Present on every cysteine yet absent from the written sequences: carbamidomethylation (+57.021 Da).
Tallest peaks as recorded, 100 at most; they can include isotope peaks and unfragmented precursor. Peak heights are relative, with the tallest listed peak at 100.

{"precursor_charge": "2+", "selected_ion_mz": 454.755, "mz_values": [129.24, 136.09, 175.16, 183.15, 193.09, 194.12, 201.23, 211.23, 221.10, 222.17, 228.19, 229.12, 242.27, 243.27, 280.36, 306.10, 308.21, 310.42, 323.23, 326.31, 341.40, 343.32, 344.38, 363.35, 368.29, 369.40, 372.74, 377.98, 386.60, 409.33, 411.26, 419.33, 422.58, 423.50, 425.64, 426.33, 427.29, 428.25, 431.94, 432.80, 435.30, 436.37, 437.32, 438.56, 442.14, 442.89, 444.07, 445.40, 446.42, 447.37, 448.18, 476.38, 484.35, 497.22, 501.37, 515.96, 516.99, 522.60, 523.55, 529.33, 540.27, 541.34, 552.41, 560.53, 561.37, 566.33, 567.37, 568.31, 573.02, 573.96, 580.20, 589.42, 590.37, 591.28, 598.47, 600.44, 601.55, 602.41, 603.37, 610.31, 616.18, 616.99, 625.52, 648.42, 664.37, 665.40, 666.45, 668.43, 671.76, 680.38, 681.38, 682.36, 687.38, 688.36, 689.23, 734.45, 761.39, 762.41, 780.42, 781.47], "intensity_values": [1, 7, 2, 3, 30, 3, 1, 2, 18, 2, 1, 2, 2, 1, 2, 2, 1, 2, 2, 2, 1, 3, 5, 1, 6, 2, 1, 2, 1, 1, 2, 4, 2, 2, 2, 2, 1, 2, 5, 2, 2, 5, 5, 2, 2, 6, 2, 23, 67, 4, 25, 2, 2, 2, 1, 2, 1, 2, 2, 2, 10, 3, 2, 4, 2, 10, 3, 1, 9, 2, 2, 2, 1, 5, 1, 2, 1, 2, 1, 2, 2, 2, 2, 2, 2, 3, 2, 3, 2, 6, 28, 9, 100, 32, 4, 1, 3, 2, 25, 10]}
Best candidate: KVDFLMR (confidence 99%)
Monoisotopic mass: 907.4950 Da; Intensity explained: 16%; Cleavages seen: 4 of 6; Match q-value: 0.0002; Precursor neutral mass: 907.495 Da
Peak assignments: y5 (681.38), y6 (780.42), y6 iso1 (781.47), y4 (566.33), y5 iso1 (682.36), y3 (419.33), b3 (343.32), y4 iso1 (567.37), b2-17 (211.23)

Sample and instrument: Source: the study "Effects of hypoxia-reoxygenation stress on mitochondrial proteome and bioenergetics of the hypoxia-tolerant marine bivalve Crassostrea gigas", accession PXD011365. The sample analysed here came from Magallana gigas. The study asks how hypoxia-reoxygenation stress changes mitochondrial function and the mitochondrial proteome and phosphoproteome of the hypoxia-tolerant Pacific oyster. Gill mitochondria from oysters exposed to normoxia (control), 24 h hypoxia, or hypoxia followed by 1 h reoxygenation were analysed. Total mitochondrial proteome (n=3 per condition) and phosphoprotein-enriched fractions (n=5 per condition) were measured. Conditions of this sample: material: gill mitochondria; extract: phosphoprotein-enriched mitochondrial proteins. The digesting enzyme was trypsin. The fragment scans are low resolution (about ±0.5 m/z).